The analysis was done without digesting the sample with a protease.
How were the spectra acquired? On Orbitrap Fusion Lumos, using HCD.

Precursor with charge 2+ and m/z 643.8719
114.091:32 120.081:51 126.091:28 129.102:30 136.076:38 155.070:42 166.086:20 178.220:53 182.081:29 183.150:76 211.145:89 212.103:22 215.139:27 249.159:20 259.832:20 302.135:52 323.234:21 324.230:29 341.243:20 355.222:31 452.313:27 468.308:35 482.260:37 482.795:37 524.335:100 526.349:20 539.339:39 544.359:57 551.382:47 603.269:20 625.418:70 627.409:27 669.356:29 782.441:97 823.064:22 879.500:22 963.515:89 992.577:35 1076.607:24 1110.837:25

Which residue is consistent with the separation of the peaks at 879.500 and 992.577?
Gap of 113.077 observed, consistent with residue mass 113.084 for leucine or isoleucine (L/I).

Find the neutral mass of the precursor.
By the relation M = (m/z − 1.00728) × 2, M is 1285.729 Da.

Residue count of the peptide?
Residue count: 11.

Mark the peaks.
136.08 → immonium Y
182.08 → y1
183.15 → a2
211.15 → b2
324.23 → b3
482.26 → y8²⁺
669.36 → int(PNDKTL)
879.50 → b8
963.52 → y8
992.58 → b9
1076.61 → y9

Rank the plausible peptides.
  LPLPNDKTLLY | confident

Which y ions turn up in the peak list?
y1, y8 and y9.

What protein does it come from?
U3 small nucleolar RNA-associated protein 4 homolog (UTP4, Q969X6), residues 611 to 621.

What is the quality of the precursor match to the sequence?
We calculate m/z 643.8714, so the error is +0.8 ppm.